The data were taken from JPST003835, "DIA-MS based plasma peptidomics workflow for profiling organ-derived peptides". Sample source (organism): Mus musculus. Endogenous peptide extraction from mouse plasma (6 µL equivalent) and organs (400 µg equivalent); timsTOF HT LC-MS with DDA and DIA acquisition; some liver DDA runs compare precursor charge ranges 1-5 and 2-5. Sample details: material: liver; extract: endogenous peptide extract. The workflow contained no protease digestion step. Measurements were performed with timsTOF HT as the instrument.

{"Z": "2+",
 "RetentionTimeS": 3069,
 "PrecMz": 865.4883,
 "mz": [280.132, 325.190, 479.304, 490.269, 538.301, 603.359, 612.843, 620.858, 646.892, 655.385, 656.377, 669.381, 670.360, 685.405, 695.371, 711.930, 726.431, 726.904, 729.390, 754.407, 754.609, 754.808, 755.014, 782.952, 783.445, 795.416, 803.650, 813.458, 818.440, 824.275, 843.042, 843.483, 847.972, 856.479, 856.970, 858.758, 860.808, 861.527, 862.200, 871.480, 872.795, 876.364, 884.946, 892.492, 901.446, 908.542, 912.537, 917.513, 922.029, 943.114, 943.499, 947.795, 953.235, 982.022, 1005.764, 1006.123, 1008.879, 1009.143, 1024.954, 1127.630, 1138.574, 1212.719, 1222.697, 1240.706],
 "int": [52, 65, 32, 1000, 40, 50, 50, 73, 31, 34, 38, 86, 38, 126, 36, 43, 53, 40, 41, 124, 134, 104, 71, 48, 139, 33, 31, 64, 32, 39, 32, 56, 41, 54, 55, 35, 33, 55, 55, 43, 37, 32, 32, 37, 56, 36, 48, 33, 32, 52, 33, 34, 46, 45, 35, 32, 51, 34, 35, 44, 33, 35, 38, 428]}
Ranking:
#1 GKAPFALQVNTLPLNF: secure
Modifications: none
Monoisotopic mass: 1728.9563 Da
Intensity explained: 52%
Species: Mus musculus
Precursor neutral mass: 1728.962 Da
Residues whose order the peaks leave open: G1-L7, N10-T11
Peak assignments: 490.269 = y4+, 1240.706 = b12+, 685.405 = b7+, 669.381 = b13++, 620.858 = b12++, 325.190 = internal PLN, 813.458 = b8+, 856.970 = precursor-NH3++, 856.479 = precursor-H2O++, 280.132 = y2+, 603.359 = y5+, 782.952 = b15++, 912.537 = b9+, 1127.630 = b11+, 1222.697 = b12-H2O+, 656.377 = internal PFALQV, 1212.719 = a12+, 917.513 = y8+, 818.440 = y7+